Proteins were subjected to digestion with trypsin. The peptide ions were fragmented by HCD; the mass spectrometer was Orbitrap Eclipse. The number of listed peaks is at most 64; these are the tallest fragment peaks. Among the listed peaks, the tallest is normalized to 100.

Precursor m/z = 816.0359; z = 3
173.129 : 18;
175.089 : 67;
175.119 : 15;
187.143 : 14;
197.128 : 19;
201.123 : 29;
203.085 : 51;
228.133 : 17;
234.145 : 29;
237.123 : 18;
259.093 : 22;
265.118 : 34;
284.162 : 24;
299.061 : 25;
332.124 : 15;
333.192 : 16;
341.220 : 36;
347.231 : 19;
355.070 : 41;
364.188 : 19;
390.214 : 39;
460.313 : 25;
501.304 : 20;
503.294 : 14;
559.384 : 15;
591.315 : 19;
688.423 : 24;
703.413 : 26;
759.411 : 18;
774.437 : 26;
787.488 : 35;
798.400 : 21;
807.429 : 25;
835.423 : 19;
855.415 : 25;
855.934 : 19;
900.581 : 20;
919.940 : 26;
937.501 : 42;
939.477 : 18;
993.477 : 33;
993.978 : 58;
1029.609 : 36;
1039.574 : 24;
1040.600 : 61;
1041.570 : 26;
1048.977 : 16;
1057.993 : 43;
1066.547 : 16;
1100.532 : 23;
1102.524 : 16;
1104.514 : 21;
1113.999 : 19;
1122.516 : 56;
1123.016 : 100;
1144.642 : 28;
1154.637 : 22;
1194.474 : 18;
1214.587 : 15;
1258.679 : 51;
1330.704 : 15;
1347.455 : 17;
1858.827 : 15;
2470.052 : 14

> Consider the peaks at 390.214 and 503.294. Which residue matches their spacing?
The peaks are 113.080 apart, matching leucine or isoleucine (L/I) with residue mass 113.084.

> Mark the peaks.
y2 +WK = 333.192; y3 +G = 390.214; y4 +I = 503.294; y6 +SL = 703.413; y8 +YA = 937.501; y9 +E = 1066.547; y14++ = 855.415; y15++ +E = 919.940; y16++ +F = 993.477; y17++ +E = 1057.993; y18++ +E = 1122.516; b2 +AM = 203.085; b3 +E = 332.124; b10 = 1194.474; y17-H2O++ = 1048.977; y18-NH3++ = 1113.999; a2 = 175.089; y16++ 13C = 993.978; y18++ 13C = 1123.016

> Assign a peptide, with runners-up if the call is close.
AMEEFEDREGWEYASLIGWK, confident
Probably mixed in: LSTANDEIVEVLLSK [z=2] - b2 = 201.123; y2 = 234.145; y3 = 347.231; y4 = 460.313; y5 = 559.384; y6 = 688.423; y7 = 787.488; y8 = 900.581; y10 = 1144.642; y11 = 1258.679